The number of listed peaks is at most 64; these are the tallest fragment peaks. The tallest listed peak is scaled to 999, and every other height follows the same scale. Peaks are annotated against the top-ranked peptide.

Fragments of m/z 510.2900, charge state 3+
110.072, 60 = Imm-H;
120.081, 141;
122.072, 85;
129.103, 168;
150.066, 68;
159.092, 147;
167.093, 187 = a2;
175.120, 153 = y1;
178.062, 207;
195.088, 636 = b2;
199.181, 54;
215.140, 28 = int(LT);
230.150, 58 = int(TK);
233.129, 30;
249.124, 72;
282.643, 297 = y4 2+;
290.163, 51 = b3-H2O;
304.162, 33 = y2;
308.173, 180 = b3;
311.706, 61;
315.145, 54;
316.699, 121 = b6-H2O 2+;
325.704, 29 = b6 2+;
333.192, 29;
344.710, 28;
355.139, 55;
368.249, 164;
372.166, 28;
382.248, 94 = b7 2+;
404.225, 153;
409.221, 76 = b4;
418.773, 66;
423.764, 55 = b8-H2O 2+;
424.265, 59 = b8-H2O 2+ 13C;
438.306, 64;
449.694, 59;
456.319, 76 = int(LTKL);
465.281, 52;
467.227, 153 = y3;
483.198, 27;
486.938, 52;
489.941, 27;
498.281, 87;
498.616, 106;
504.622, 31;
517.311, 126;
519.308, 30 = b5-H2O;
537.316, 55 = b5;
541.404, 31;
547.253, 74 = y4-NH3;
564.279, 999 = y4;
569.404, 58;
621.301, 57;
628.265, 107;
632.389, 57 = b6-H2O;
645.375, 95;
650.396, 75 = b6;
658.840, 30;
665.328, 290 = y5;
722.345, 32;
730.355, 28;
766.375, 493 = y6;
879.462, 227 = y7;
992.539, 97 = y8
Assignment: GHLTKLLTTPYER (0.99)
Modified residues: none
Elemental formula: C69H113N19O20
Calculated monoisotopic mass: 1527.8409 Da
Measured neutral mass: 1527.848 Da

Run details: Material from Homo sapiens was analysed. Enzymatic digestion was performed using trypsin. Fragment ions were generated by HCD.